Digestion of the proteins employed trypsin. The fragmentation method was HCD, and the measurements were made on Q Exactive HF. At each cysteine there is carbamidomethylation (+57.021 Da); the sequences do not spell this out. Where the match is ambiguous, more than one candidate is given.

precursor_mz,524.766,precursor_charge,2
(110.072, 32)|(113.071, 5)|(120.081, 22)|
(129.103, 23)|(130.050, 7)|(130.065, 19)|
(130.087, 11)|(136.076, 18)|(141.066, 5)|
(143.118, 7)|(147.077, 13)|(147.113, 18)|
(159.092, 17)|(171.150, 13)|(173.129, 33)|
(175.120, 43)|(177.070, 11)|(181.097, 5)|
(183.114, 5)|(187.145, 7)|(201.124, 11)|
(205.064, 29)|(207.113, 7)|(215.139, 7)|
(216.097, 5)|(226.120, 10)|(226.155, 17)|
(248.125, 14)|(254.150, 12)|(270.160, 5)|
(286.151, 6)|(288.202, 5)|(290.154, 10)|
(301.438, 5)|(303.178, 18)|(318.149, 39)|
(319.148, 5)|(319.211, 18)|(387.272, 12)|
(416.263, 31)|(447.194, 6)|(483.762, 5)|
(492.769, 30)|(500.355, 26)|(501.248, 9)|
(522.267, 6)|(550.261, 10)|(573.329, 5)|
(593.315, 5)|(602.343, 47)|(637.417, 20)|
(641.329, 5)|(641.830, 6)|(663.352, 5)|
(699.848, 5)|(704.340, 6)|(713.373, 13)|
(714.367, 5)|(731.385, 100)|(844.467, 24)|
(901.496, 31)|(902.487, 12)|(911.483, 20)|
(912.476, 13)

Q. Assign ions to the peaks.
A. y1 175.120, y2 303.178, y3 416.263, y4 602.343, y5 731.385, y6 844.467, y7 901.496, b2 205.064, b3 318.149, b4 447.194, y2-NH3 286.151, y5-H2O 713.373, b2-CH4SO 141.066, b3-CH4SO 254.150, a2 177.070, a3 290.154, precursor-CH4SO(2+) 492.769, imm(W) 159.092

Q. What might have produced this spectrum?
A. M(ox)GIEWLQR - 99%

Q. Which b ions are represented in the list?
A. b2, b3 and b4.

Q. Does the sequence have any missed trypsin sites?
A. Count: 0.

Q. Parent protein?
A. Up-regulator of cell proliferation isoform X1 (LOC101882419, A0A8M9P1V9), residues 278 to 285 (shared; other genes: 1).

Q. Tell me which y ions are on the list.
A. y1, y2, y3, y4, y5, y6 and y7.